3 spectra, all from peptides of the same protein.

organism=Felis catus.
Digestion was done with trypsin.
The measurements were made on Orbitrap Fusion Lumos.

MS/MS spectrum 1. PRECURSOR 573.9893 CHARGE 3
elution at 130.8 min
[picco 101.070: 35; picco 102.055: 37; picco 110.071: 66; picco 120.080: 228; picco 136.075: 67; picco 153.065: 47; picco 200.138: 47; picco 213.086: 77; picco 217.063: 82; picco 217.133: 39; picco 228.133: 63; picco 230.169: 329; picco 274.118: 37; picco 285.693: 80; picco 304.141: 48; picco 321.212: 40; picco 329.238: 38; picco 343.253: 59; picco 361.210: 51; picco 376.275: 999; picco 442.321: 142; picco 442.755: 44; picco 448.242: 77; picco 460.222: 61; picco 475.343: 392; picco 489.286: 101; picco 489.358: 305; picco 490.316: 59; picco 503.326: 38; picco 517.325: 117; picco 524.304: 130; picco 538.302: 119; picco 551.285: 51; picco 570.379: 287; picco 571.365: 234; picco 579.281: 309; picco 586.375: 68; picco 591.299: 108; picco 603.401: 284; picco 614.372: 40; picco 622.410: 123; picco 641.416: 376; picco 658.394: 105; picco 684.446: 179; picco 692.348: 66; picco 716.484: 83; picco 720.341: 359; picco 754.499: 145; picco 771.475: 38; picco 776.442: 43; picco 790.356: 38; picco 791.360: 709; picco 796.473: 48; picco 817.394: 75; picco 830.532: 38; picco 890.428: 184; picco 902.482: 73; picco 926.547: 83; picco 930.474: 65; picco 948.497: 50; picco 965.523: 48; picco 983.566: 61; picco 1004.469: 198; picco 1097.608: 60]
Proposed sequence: (+229.16)-MSMPDVNLNLK(+229.16) [99%]
Peaks accounted for: 230.169 is whole tag | 361.210 is b1+ | 376.275 is y1+ | 448.242 is b2+ | 489.358 is y2+ | 551.285 is a3+ | 579.281 is b3+ | 586.375 is y3-NH3+ | 603.401 is y3+ | 716.484 is y4+ | 791.360 is b5+ | 830.532 is y5+ | 890.428 is b6+ | 1004.469 is b7+

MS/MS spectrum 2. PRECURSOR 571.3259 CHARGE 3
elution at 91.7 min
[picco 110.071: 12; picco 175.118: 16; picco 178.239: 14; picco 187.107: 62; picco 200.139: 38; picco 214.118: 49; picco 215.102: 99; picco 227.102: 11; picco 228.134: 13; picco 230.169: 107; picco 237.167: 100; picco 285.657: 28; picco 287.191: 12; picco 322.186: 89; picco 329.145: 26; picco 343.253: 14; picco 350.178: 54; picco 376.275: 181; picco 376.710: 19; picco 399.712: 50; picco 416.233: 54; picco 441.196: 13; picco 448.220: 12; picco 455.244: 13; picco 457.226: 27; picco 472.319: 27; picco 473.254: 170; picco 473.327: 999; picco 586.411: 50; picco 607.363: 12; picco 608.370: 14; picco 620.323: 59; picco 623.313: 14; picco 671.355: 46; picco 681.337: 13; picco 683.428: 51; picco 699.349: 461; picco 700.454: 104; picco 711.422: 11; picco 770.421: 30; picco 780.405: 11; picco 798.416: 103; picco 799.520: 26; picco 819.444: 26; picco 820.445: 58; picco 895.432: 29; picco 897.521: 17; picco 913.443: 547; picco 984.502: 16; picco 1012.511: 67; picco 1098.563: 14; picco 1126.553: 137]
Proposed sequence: (+229.16)-GEGPEVDVNLPK(+229.16) [99%]
Peaks accounted for: 187.107 is internal-VD-CO | 200.139 is internal-NL-CO | 214.118 is internal-VN | 215.102 is internal-VD | 227.102 is internal-PE | 228.134 is internal-NL | 230.169 is whole tag | 237.167 is y2++ | 287.191 is b1+ | 329.145 is internal-DVN | 376.275 is y1+ | 416.233 is b2+ | 441.196 is internal-PEVD | 455.244 is b3-H2O+ | 473.254 is b3+ | 473.327 is y2+ | 586.411 is y3+ | 671.355 is a5+ | 681.337 is b5-H2O+ | 683.428 is y4-NH3+ | 699.349 is b5+ | 700.454 is y4+ | 770.421 is a6+ | 780.405 is b6-H2O+ | 798.416 is b6+ | 799.520 is y5+ | 895.432 is b7-H2O+ | 897.521 is y6-NH3+ | 913.443 is b7+ | 1012.511 is b8+ | 1098.563 is a9+ | 1126.553 is b9+

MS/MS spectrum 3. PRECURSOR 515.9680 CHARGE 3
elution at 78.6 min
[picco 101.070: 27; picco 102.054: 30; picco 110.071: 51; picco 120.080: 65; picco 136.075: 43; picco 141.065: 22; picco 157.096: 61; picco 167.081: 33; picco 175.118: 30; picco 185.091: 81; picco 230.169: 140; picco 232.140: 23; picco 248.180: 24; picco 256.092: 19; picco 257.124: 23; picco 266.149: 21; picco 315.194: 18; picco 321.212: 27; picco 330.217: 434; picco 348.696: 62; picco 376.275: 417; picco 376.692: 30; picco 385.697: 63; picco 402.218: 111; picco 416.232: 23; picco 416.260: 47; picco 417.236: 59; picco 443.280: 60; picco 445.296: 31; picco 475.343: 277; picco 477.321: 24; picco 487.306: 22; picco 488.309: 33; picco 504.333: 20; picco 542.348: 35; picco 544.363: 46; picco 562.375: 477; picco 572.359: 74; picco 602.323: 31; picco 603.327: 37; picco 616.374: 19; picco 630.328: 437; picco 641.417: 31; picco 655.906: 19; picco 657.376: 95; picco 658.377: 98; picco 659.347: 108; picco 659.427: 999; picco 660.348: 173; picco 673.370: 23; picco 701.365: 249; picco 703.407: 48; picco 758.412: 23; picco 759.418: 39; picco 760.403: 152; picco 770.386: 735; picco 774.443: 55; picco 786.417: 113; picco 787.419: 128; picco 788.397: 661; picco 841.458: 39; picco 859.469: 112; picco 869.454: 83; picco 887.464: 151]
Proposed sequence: (+229.16)-GDLDASVPSVK(+229.16) [99%]
Peaks accounted for: 157.096 is internal-PS-CO | 167.081 is internal-PS-H2O | 185.091 is internal-PS | 230.169 is whole tag | 321.212 is y4-H2O++ | 330.217 is y4++ | 376.275 is y1+ | 402.218 is b2+ | 475.343 is y2+ | 487.306 is a3+ | 544.363 is y3-H2O+ | 562.375 is y3+ | 630.328 is b4+ | 641.417 is y4-H2O+ | 659.427 is y4+ | 673.370 is a5+ | 701.365 is b5+ | 760.403 is a6+ | 770.386 is b6-H2O+ | 788.397 is b6+ | 859.469 is a7+ | 869.454 is b7-H2O+ | 887.464 is b7+

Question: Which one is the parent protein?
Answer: AHNAK nucleoprotein (AHNAK, A0ABI8ARF9).